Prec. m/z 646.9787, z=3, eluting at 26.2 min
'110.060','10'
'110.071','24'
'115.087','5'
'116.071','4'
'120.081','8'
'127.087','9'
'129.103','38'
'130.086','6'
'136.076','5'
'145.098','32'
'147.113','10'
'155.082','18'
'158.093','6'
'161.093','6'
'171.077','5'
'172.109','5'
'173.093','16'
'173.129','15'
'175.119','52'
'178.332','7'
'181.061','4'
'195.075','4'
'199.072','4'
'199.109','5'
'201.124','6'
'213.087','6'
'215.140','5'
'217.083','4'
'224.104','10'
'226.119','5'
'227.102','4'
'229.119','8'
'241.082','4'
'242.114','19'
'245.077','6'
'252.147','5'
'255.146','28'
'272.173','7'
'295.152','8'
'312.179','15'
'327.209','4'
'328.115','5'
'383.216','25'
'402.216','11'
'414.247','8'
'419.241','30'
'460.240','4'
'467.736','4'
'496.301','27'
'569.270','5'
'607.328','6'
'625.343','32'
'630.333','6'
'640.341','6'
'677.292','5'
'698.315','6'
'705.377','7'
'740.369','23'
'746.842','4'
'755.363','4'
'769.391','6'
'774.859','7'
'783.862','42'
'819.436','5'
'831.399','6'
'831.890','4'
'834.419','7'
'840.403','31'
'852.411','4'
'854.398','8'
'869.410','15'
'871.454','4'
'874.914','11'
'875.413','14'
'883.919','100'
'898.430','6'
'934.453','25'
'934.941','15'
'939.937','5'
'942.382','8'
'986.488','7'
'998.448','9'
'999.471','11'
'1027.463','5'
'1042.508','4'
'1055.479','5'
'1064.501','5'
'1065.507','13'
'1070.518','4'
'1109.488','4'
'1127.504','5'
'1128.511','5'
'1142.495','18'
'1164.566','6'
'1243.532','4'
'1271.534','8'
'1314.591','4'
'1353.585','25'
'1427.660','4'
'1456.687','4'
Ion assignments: 175.12 = y1 +R, 312.18 = y2 +H, 383.22 = y3 +A, 496.30 = y4 +L, 625.34 = y5 +E, 740.37 = y6 +D, 869.41 = y7 +E, 998.45 = y8 +E, 1127.50 = y9 +E, 1353.59 = y11 +PE, 677.29 = y11^2, 755.36 = y12^2 +R, 783.86 = y13^2 +G, 840.40 = y14^2 +L, 883.92 = y15^2 +S, 934.45 = y16^2 +T, 173.09 = b2 +AT, 1070.52 = b10, 1314.59 = b12 +ED, 158.09 = y1-17, 295.15 = y2-17, 607.33 = y5-18, 1109.49 = y9-18, 746.84 = y12-17^2, 774.86 = y13-18^2, 831.40 = y14-18^2, 831.89 = y14-17^2, 874.91 = y15-18^2, 875.41 = y15-17^2, 155.08 = b2-18, 242.11 = b3-18, 145.10 = a2, 173.13 = int SL-28, 199.11 = int PE-28, 201.12 = int SL, 217.08 = int ED-28, 227.10 = int PE, 245.08 = int ED, 414.25 = int SLGR, 110.07 = imm. H, 1128.51 = y9+i
Proposed peptide: ATSLGRPEEEEDELAHR
Posterior probability: 99%
Close rivals: n/a
Modifications: none
Formula: C79H127N25O32
Calculated mass: 1937.9079 Da
Precursor mass error: +3.3 ppm
Explained intensity: 60%
Protein match: Oxygen-dependent coproporphyrinogen-III oxidase, mitochondrial (CPOX, P36551)
Protein positions: 110-126
Species: Homo sapiens
Order not shown by the fragments: P7-E8

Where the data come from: Sample origin: Homo sapiens. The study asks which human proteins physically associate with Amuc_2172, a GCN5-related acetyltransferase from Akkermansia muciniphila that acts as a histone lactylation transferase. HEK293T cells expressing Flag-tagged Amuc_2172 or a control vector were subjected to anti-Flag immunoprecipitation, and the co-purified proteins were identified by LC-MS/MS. The sample: strain: HEK293T; material: cells; genotype: control vector; treatment: control (empty vector); extract: anti-Flag immunoprecipitation. Protease used: trypsin. The measurements used Orbitrap Fusion Lumos as the mass spectrometer and HCD for fragmentation.